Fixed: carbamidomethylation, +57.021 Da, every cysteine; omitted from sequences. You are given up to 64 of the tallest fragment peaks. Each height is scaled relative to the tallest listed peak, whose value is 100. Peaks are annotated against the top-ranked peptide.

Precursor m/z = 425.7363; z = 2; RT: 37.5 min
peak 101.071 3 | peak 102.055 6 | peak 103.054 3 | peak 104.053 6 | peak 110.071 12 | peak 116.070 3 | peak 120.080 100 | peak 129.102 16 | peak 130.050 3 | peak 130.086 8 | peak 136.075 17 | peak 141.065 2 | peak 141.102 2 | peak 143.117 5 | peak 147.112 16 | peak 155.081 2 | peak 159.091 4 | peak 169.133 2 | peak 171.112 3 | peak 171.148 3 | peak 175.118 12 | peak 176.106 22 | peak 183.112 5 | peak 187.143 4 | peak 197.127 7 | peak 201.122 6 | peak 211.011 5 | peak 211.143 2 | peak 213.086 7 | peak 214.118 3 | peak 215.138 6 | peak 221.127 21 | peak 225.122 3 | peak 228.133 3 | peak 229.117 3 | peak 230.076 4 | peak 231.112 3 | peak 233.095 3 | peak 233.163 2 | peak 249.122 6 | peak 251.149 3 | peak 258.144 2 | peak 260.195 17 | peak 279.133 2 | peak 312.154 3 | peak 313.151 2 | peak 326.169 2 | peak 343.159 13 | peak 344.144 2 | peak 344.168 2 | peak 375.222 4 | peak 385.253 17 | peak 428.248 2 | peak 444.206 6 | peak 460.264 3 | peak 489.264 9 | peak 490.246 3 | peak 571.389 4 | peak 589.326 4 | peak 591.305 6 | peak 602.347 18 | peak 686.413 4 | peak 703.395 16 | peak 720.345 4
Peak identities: 120.080 is imm(F) | 129.102 is y1-H2O | 130.086 is y1-NH3 | 147.112 is y1 | 187.143 is int(TI-CO) | 197.127 is int(TI-H2O) | 201.122 is int(DI-CO) | 215.138 is int(TI) | 221.127 is a2 | 228.133 is int(IN) | 229.117 is int(DI) | 230.076 is int(ND) | 231.112 is b2-H2O | 249.122 is b2 | 260.195 is y2 | 343.159 is int(IND) | 375.222 is y3 | 444.206 is int(TIND) | 489.264 is y4 | 602.347 is y5 | 703.395 is y6
Call: FTINDIK
Chance of being right: 0.99
Modified residues: none | Theoretical neutral mass: 849.4596 Da | Share of listed intensity explained: 58% | From protein: beta-N-acetylhexosaminidase (LOC116300351, A0A6P8IF06) | Measured neutral mass: 849.458 Da | Stretches of unproven order: none

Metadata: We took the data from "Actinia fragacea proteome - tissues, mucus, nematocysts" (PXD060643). organism=Actinia fragacea. The enzyme used for digestion was trypsin. Acquisition: HCD on Q Exactive HF.